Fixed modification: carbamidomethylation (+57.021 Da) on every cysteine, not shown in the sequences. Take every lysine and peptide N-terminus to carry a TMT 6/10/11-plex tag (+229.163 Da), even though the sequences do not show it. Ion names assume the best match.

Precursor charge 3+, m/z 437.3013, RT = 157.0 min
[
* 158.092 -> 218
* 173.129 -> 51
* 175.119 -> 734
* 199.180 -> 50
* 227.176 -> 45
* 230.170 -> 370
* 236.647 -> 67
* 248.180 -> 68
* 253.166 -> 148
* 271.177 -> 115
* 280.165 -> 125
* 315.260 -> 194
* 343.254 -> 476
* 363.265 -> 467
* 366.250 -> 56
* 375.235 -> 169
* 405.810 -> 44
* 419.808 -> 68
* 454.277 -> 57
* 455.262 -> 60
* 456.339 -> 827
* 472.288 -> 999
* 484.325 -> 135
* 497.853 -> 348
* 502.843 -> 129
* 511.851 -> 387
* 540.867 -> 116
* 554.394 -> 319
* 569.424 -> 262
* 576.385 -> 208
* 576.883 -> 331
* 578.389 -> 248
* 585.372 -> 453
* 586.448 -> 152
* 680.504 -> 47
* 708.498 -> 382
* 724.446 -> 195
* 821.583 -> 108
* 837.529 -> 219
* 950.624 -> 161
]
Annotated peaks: y1-NH3 (158.092), y1 (175.119), internal-LL-CO (199.180), internal-LL (227.176), intact tag (230.170), y4++ (236.647), y2-NH3 (271.177), a1 (315.260), b1 (343.254), b4++ (363.265), y3 (375.235), b5++ (419.808), y4-H2O (454.277), y4-NH3 (455.262), b2 (456.339), y4 (472.288), y8++ (484.325), b7-H2O++ (502.843), b7++ (511.851), b3 (569.424), y5 (585.372), b4-NH3 (708.498), y6-NH3 (724.446), b5-NH3 (821.583), y7-NH3 (837.529), y8-NH3 (950.624)
Proposed sequence: LLLRLPSLR
Match probability: 99%
Not ruled out: -
PTMs: only the fixed ones
Elemental formula: C58[13C]4H113N16[15N]O13
Monoisotopic mass: 1308.8808 Da
Error: +0.9 ppm
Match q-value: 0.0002

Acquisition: Organism: Homo sapiens. Sample conditions: material: lung tissue; clinical group: never-smoker lung adenocarcinoma without EGFR or ALK alteration; extract: tryptic peptides, high-pH reversed-phase fraction, global proteome; fraction: 13. Proteins were digested with trypsin. Acquisition: HCD on Q Exactive.